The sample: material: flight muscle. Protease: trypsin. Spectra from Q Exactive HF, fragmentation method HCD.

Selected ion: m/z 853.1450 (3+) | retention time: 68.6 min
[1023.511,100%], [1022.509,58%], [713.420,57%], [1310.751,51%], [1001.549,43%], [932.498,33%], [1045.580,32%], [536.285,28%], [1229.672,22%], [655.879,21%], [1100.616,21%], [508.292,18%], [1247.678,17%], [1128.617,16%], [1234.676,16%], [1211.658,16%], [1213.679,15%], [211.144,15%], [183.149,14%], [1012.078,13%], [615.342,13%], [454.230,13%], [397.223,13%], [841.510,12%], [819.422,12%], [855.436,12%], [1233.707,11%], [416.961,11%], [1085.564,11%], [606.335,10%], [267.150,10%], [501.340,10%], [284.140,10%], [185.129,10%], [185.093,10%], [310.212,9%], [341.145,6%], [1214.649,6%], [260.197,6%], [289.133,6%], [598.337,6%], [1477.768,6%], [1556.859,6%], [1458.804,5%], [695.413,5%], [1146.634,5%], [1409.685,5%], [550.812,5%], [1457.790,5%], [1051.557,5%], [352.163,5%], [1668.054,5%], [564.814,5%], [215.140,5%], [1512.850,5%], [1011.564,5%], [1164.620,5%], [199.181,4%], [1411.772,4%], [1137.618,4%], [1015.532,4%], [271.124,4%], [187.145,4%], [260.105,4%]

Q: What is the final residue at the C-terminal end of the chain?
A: K (lysine).

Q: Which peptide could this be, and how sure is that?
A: LAVDHPWLLTTPLVC[Carbamidomethyl]KPDQLIK
Est. probability: 99%

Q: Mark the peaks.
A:
y2	260.197
y3²⁺	187.145
y4	501.340
y6	713.420
y7	841.510
y8	1001.549
y9	1100.616
y9²⁺	550.812
y10	1213.679
y11	1310.751
y11²⁺	655.879
y13	1512.850
y17²⁺	1011.564
y19²⁺	1137.618
b2	185.129
b5	536.285
b7	819.422
b8	932.498
b9	1045.580
b10	1146.634
b11	1247.678
y6-H2O	695.413
b10-H2O	1128.617
b10-H2O²⁺	564.814
b11-H2O	1229.672
b11-H2O²⁺	615.342
a5	508.292
internal PL-CO	183.149
internal PL	211.144
internal LT	215.140
internal VC[Carbamidomethyl]	260.105
internal PW	284.140
internal C[Carbamidomethyl]K	289.133
internal PLV	310.212
internal PDQ	341.145
internal VDH	352.163
internal PWL	397.223
internal PDQL	454.230
internal PLVC[Carbamidomethyl]K	598.337